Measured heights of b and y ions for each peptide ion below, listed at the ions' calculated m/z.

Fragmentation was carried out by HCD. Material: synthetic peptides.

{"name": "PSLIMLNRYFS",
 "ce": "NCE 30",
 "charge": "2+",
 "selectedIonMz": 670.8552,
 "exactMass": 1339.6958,
 "msms": {"185.092": [410, "b2"], "253.118": [50, "y2"], "298.176": [670, "b3"], "411.260": [230, "b4"], "463.268": [200, "b8(2+)"], "542.301": [90, "b5"], "544.800": [80, "b9(2+)"], "572.283": [50, "y4"], "618.334": [50, "b10(2+)"], "655.385": [20, "b6"], "686.326": [260, "y5"], "799.410": [410, "y6"], "925.529": [60, "b8"], "930.450": [1000, "y7"], "1043.534": [490, "y8"], "1088.592": [90, "b9"], "1156.618": [280, "y9"], "1235.661": [20, "b10"], "1243.650": [300, "y10"]}}

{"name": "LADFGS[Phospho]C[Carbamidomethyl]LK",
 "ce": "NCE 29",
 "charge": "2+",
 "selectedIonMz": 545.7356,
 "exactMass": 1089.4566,
 "msms": {"147.113": [310, "y1"], "185.128": [940, "b2"], "260.197": [80, "y2"], "300.155": [560, "b3"], "396.162": [70, "y6(2+)"], "420.228": [140, "y3"], "504.245": [60, "b5"], "587.226": [70, "y4"], "644.247": [150, "y5"], "791.316": [380, "y6"], "906.343": [1000, "y7"], "977.380": [590, "y8"]}}

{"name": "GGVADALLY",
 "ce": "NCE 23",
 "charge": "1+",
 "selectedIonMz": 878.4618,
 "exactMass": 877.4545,
 "msms": {"214.119": [10, "b3"], "285.156": [40, "b4"], "295.165": [30, "y2"], "400.183": [120, "b5"], "408.249": [20, "y3"], "471.220": [300, "b6"], "479.286": [30, "y4"], "584.304": [1000, "b7"], "594.313": [20, "y5"], "665.350": [20, "y6"], "697.388": [880, "b8"]}}

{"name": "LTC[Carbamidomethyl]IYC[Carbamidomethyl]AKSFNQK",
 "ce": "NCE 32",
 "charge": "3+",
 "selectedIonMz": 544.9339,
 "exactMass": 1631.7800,
 "msms": {"147.113": [290, "y1"], "215.139": [380, "b2"], "275.171": [60, "y2"], "375.170": [210, "b3"], "389.214": [120, "y3"], "491.742": [290, "y8(2+)"], "573.274": [970, "y9(2+)"], "623.315": [480, "y5"], "629.816": [600, "y10(2+)"], "709.831": [1000, "y11(2+)"], "751.410": [230, "y6"], "760.355": [820, "y12(2+)"], "822.447": [370, "y7"], "982.477": [500, "y8"], "1145.541": [670, "y9"], "1258.625": [60, "y10"]}}

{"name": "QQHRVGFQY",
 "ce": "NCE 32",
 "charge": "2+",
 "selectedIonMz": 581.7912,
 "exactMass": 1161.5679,
 "msms": {"182.081": [303, "y1"], "257.124": [112, "b2"], "310.140": [146, "y2"], "353.691": [45, "b6(2+)"], "394.183": [67, "b3"], "427.225": [540, "b7(2+)"], "453.733": [135, "y7(2+)"], "457.208": [22, "y3"], "491.254": [416, "b8(2+)"], "514.230": [22, "y4"], "517.762": [11, "y8(2+)"], "550.284": [180, "b4"], "613.298": [34, "y5"], "649.353": [56, "b5"], "706.374": [79, "b6"], "769.399": [371, "y6"], "853.443": [202, "b7"], "906.458": [1000, "y7"], "981.501": [56, "b8"], "1034.517": [67, "y8"]}}

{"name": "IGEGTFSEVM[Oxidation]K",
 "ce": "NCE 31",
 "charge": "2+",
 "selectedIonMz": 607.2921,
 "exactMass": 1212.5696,
 "msms": {"147.113": [220, "y1"], "171.113": [840, "b2"], "294.148": [470, "y2"], "300.155": [280, "b3"], "357.177": [80, "b4"], "378.683": [60, "y6(2+)"], "393.217": [330, "y3"], "429.207": [20, "y7(2+)"], "522.259": [200, "y4"], "550.750": [40, "y10(2+)"], "605.293": [20, "b6"], "609.291": [810, "y5"], "756.360": [650, "y6"], "821.368": [20, "b8"], "857.407": [290, "y7"], "914.429": [780, "y8"], "920.436": [20, "b9"], "1043.471": [270, "y9"], "1100.493": [1000, "y10"]}}

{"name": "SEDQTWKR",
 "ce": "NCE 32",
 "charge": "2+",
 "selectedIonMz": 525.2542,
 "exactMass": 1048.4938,
 "msms": {"175.119": [280, "y1"], "217.082": [620, "b2"], "303.214": [170, "y2"], "332.109": [190, "b3"], "417.217": [310, "y6(2+)"], "481.738": [180, "y7(2+)"], "489.293": [260, "y3"], "590.341": [580, "y4"], "718.399": [370, "y5"], "833.426": [1000, "y6"]}}

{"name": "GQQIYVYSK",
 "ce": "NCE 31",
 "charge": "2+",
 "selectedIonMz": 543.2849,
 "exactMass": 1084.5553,
 "msms": {"147.113": [110, "y1"], "186.087": [1000, "b2"], "234.145": [150, "y2"], "314.146": [470, "b3"], "397.208": [430, "y3"], "427.230": [70, "b4"], "496.277": [340, "y4"], "659.340": [720, "y5"], "772.424": [400, "y6"], "900.483": [580, "y7"]}}

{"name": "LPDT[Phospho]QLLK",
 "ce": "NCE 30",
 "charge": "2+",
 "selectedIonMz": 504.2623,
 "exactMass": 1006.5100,
 "msms": {"147.113": [190, "y1"], "211.144": [40, "b2"], "260.197": [70, "y2"], "447.720": [1000, "y7(2+)"], "501.340": [30, "y4"], "635.244": [50, "b5"], "748.328": [60, "b6"], "797.380": [70, "y6"], "861.412": [40, "b7"], "894.433": [320, "y7"]}}

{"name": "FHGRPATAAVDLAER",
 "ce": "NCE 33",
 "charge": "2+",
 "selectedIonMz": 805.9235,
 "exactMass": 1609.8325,
 "msms": {"175.119": [610, "y1"], "285.135": [420, "b2"], "304.162": [60, "y2"], "342.156": [70, "b3"], "375.199": [70, "y3"], "455.238": [80, "b9(2+)"], "488.283": [1000, "y4"], "498.257": [340, "b4"], "562.286": [380, "b11(2+)"], "603.310": [40, "y5"], "618.828": [120, "b12(2+)"], "663.860": [160, "y13(2+)"], "702.378": [40, "y6"], "732.389": [80, "y14(2+)"], "844.452": [60, "y8"], "909.469": [70, "b9"], "945.500": [50, "y9"], "1008.537": [60, "b10"], "1113.590": [740, "y11"], "1123.564": [850, "b11"], "1236.648": [80, "b12"], "1307.686": [70, "b13"], "1436.728": [170, "b14"]}}

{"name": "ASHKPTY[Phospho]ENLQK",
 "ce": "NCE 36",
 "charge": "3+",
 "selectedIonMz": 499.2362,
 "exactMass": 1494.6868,
 "msms": {"147.113": [950, "y1"], "159.076": [280, "b2"], "275.171": [250, "y2"], "296.135": [350, "b3"], "311.669": [30, "b6(2+)"], "388.255": [190, "y3"], "424.230": [280, "b4"], "433.184": [220, "b7(2+)"], "497.705": [270, "b8(2+)"], "502.298": [310, "y4"], "536.739": [240, "y8(2+)"], "554.727": [1000, "b9(2+)"], "600.787": [250, "y9(2+)"], "611.269": [170, "b10(2+)"], "622.331": [40, "b6"], "631.341": [200, "y5"], "669.316": [120, "y10(2+)"], "712.832": [40, "y11(2+)"], "865.360": [100, "b7"], "874.371": [190, "y6"], "975.418": [130, "y7"], "994.403": [200, "b8"], "1072.471": [880, "y8"], "1108.446": [300, "b9"], "1200.566": [70, "y9"], "1221.530": [40, "b10"]}}

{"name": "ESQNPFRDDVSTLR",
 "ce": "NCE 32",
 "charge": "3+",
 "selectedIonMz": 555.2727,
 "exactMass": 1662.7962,
 "msms": {"175.119": [60, "y1"], "217.082": [10, "b2"], "288.203": [20, "y2"], "389.251": [30, "y3"], "476.283": [190, "y4"], "481.257": [70, "y8(2+)"], "554.791": [90, "y9(2+)"], "575.351": [100, "y5"], "603.317": [1000, "y10(2+)"], "660.339": [340, "y11(2+)"], "690.378": [30, "y6"], "724.368": [120, "y12(2+)"], "767.884": [70, "y13(2+)"], "805.405": [40, "y7"]}}

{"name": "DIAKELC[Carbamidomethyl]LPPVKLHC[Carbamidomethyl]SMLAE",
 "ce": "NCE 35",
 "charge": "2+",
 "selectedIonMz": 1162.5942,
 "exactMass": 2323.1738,
 "msms": {"148.060": [95, "y1"], "229.118": [463, "b2"], "300.155": [253, "b3"], "428.250": [126, "b4"], "557.293": [737, "b5"], "670.377": [463, "b6"], "830.408": [326, "b7"], "847.344": [337, "y7"], "943.492": [358, "b8"], "960.428": [147, "y8"], "997.007": [126, "b17(2+)"], "1053.549": [105, "b18(2+)"], "1088.523": [232, "y9"], "1089.068": [105, "b19(2+)"], "1284.644": [116, "y11"], "1381.697": [1000, "y12"]}}